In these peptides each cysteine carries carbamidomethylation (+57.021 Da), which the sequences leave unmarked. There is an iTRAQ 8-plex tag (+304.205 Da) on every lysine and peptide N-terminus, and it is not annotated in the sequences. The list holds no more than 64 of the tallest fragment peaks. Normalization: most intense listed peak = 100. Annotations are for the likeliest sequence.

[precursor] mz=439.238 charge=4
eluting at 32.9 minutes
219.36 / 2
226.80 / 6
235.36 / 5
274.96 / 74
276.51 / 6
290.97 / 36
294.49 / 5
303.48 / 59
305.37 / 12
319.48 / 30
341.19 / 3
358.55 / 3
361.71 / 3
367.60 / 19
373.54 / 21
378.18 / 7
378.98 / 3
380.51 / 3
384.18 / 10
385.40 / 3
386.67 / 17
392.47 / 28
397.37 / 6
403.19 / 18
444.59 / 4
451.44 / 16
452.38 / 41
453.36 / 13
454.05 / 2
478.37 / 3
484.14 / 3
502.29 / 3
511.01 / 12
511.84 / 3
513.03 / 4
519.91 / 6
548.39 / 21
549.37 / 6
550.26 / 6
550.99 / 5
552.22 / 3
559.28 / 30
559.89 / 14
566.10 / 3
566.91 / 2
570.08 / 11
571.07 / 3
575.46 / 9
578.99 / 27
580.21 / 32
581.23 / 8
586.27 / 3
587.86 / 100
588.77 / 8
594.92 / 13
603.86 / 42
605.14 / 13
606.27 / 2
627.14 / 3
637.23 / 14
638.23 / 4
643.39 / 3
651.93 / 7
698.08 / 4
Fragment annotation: y1 +K 451.44, y2 +P 548.39, y2 2+ 274.96, y3 +G 605.14, y3 2+ 303.48, y8 2+ 559.28, y9 2+ +G 587.86, b1 +F 452.38, b2 +Q 580.21, b3 +G 637.23, b8 2+ 575.46, b9 2+ +G 603.86, b9-H2O 2+ 594.92, y7 2+ or b7 2+ 511.01, y2 13C 549.37, b2 13C 581.23, y3 13C 606.27, b3 13C 638.23
Proposed sequence: FQGPDN[+0.9840]GQGPK
Reliability: high
Runners-up: FQGPDNGQ[+0.9840]GPK (very low)
Positional isomers that this scan does not fully resolve.
Chemical formula: C63[13C]14H120N20[15N]2O24 | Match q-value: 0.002 | Protein: Thioredoxin-like protein 1 (Txnl1, Q920J4) | Residues: 182-192 | Measured neutral mass: 1752.923 Da

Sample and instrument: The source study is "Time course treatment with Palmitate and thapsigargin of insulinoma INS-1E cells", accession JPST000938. The origin of the sample is Rattus rattus. Experimental condition: material: INS-1E insulinoma cells; strain: INS-1E. The proteins were cleaved with trypsin. Acquired on LTQ Orbitrap Velos with CID. Fragment tolerance: 0.5 m/z.